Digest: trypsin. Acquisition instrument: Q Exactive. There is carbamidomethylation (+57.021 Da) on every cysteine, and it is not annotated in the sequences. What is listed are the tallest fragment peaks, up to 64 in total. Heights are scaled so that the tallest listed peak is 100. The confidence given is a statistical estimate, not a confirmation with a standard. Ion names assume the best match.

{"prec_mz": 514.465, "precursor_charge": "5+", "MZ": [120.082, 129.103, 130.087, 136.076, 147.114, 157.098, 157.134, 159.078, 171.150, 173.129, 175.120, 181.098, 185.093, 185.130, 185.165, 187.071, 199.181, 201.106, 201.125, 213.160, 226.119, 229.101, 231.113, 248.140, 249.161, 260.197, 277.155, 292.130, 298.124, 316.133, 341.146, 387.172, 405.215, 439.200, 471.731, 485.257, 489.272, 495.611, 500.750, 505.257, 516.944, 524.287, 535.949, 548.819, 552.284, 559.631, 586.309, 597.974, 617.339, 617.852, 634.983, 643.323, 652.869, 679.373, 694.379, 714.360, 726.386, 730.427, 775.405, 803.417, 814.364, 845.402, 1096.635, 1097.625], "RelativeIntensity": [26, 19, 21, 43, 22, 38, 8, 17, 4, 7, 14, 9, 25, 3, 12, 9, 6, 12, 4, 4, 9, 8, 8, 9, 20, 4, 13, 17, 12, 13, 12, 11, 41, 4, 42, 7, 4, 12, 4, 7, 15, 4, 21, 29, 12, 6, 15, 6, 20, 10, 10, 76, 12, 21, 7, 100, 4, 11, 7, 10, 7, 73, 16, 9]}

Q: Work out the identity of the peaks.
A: 147.11 is y1, 260.20 is y2, 1096.64 is y9, 548.82 is y9++, 652.87 is y11++, 726.39 is y12++, 516.94 is y13+++, 803.42 is y14++, 535.95 is y14+++, 559.63 is y15+++, 597.97 is y16+++, 277.16 is b2, 405.22 is b3, 552.28 is b4, 129.10 is y1-H2O, 130.09 is y1-NH3, 249.16 is a2, 524.29 is a4, 226.12 is int(AGP), 316.13 is int(PM[+15.9949]A), 341.15 is int(PQD), 439.20 is int(YQF), 120.08 is imm. F, 136.08 is imm. Y

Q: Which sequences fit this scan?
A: IYQFPQDAGPM[+15.9949]AHPVRPHSYIK (confidence 0.99)

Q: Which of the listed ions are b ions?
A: b2, b3 and b4.

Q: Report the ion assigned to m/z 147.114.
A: The annotation at m/z 147.114 is y1, which stands for the last residue (K), charge 1+.

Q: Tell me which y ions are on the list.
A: y1, y2, y9, y11, y12, y13, y14, y15 and y16.

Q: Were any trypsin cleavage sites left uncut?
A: No.